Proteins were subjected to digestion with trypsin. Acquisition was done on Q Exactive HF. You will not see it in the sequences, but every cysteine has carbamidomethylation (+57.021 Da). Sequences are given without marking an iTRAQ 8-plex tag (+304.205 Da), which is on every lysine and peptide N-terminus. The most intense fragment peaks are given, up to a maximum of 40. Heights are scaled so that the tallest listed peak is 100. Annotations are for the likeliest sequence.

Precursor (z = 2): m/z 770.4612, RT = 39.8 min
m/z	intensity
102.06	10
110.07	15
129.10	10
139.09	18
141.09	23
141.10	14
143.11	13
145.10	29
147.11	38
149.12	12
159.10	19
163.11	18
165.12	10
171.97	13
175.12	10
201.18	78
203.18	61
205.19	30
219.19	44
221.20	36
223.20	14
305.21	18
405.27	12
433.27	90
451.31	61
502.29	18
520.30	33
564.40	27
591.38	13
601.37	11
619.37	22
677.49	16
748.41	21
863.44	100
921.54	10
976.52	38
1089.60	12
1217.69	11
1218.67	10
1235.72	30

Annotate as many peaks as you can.
* 451.31 = y1 +K
* 564.40 = y2 +L
* 677.49 = y3 +I
* 921.54 = y5 +ED
* 433.27 = b1 +Q
* 520.30 = b2 +S
* 619.37 = b3 +V
* 748.41 = b4 +E
* 863.44 = b5 +D
* 976.52 = b6 +I
* 1089.60 = b7 +L
* 502.29 = b2-H2O
* 601.37 = b3-H2O
* 405.27 = a1
* 591.38 = a3
* 102.06 = immonium E
* 305.21 = whole tag

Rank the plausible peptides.
QSVEDILK
Estimated probability: 99%

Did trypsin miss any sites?
No missed sites.

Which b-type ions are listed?
b1, b2, b3, b4, b5, b6 and b7.

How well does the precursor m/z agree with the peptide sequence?
Taking 770.4637 as the calculated m/z, the error equals -3.3 ppm.